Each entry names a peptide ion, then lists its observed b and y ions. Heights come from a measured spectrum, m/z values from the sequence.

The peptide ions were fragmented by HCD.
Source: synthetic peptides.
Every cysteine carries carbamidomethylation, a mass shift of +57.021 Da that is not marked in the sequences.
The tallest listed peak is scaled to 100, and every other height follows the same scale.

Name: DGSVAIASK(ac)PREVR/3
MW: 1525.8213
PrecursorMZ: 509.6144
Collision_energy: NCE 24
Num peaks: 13
173.056 3 b2
260.088 10 b3
274.187 4 y2
328.696 2 y5²⁺
359.156 3 b4
413.748 2 y6²⁺
430.193 5 b5
457.264 6 y7²⁺
492.783 28 y8²⁺
549.325 43 y9²⁺
584.844 100 y10²⁺
634.378 21 y11²⁺
677.894 7 y12²⁺

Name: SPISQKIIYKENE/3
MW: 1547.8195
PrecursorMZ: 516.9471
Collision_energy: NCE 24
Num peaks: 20
148.060 11 y1
185.092 32 b2
298.176 11 b3
377.727 14 b7²⁺
385.208 4 b4
398.198 7 y6²⁺
434.269 7 b8²⁺
454.740 4 y7²⁺
513.267 11 b5
518.787 4 y8²⁺
582.817 4 y9²⁺
626.333 82 y10²⁺
641.362 25 b6
682.304 43 y5
682.875 100 y11²⁺
701.390 18 b12²⁺
731.401 14 y12²⁺
754.446 18 b7
795.388 36 y6
908.472 7 y7

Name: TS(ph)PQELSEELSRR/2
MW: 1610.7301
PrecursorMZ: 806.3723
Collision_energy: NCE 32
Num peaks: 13
175.119 13 y1
331.220 1 y2
418.252 1 y3
495.272 8 y8²⁺
531.336 5 y4
559.794 3 y9²⁺
660.379 4 y5
672.349 100 y11²⁺
789.421 2 y6
876.453 6 y7
989.537 6 y8
1118.580 3 y9
1246.639 2 y10

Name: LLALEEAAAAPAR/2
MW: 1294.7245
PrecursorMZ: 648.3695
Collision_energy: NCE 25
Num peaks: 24
175.119 4 y1
227.175 73 b2
246.156 1 y2
298.213 94 b3
343.209 71 y3
411.297 21 b4
414.246 74 y4
485.283 73 y5
499.767 6 y10²⁺
535.285 7 y11²⁺
540.339 19 b5
556.320 78 y6
591.828 5 y12²⁺
627.357 68 y7
669.382 14 b6
740.419 18 b7
756.400 85 y8
811.456 16 b8
882.493 17 b9
885.442 100 y9
953.530 11 b10
998.527 47 y10
1069.564 70 y11
1182.648 2 y12

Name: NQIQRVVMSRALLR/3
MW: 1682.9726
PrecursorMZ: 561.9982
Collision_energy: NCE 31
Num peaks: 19
175.119 100 y1
243.109 47 b2
288.203 5 y2
320.680 8 b5²⁺
356.193 8 b3
358.232 3 y6²⁺
370.214 7 b6²⁺
401.287 5 y3
419.748 5 b7²⁺
423.753 7 y7²⁺
472.324 20 y4
473.287 7 y8²⁺
522.821 15 y9²⁺
606.835 16 b10²⁺
640.353 4 b5
642.354 4 b11²⁺
698.896 12 b12²⁺
721.443 8 y12²⁺
755.438 49 b13²⁺